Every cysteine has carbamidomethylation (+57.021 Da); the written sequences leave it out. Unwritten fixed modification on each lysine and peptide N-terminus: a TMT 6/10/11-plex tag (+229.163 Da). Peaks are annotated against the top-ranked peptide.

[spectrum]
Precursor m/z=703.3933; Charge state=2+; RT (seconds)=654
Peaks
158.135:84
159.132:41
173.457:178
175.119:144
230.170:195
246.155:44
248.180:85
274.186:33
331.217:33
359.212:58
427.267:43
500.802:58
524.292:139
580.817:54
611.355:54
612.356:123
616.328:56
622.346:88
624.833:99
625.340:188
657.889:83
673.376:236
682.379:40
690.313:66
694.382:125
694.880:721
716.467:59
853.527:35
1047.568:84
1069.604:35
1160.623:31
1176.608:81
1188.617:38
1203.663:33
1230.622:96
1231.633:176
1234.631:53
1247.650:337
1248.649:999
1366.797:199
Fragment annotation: 175.12 [y1], 246.16 [y2], 690.31 [y5], 1047.57 [y6], 524.29 [y6++], 359.21 [b1], 716.47 [b2], 853.53 [b3], 500.80 [b4++], 1160.62 [b5], 580.82 [b5++], 616.33 [b6++], 331.22 [a1], 694.38 [precursor-H2O++], 694.88 [precursor-NH3++], 230.17 [cleaved tag]
Match: EKHFCAR
Certainty: confident, 99%
Elemental formula: C56[13C]8H102N16[15N]2O15S; Calculated monoisotopic mass: 1404.7702 Da; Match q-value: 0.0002; Protein: Galactose mutarotase (GALM, Q96C23); Protein's organism: Homo sapiens; Measured neutral mass: 1404.772 Da

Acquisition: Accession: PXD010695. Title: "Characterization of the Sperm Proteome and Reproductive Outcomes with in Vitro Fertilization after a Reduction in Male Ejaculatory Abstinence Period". The sample material stems from Homo sapiens. Sample details: material: sperm from semen; clinical group: normal. Digestion protease: trypsin. Fragmentation was carried out by HCD, with Orbitrap Fusion as the instrument.